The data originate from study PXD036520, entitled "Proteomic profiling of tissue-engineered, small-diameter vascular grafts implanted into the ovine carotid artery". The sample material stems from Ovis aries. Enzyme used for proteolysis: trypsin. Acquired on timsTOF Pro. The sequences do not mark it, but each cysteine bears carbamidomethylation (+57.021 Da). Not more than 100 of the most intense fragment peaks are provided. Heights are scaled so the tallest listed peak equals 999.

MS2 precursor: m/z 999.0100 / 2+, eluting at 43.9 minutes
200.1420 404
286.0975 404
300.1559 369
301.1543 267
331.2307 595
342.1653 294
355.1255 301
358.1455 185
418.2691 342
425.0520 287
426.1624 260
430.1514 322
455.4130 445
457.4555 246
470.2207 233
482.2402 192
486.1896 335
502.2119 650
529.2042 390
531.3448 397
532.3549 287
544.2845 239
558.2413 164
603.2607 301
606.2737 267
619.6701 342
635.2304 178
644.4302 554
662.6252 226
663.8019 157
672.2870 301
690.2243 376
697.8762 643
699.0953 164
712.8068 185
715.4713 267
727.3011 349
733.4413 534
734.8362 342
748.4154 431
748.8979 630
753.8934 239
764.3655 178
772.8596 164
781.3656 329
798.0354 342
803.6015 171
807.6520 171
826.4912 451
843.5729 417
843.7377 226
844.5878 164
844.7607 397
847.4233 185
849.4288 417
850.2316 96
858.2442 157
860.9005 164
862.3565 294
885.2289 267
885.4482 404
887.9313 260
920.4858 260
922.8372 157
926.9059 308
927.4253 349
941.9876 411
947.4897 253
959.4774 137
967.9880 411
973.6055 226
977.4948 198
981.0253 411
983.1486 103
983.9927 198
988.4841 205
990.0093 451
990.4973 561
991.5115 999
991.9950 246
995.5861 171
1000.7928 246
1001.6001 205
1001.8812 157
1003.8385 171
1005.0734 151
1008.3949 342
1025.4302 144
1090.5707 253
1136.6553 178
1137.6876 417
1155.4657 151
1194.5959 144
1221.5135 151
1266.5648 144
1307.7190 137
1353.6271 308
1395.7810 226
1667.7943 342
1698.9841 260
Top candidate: DIASDTSGDYEKALLSLAK
Confidence: almost certain, 99%
Cleavages seen: 11 of 18
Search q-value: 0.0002
Neutral mass: 1996.005 Da
Order not shown by the fragments: D1-A3, S4-D5, G8-D9, Y10-E11, L17-K19
Explained peaks:
b_3 300.1559
y_3 331.2307
y_4 418.2691
b_5 502.2119
y_5 531.3448
b_6 603.2607
y_6 644.4302
b_7-H2O 672.2870
y_13++ 697.8762
y_7 715.4713
y_14++ 748.4154
b_15-H2O++ 781.3656
y_8 843.5729
y_16++ 849.4288
b_9 862.3565
prec-H2O++ 990.0093
prec-NH3++ 990.4973
y_12 1307.7190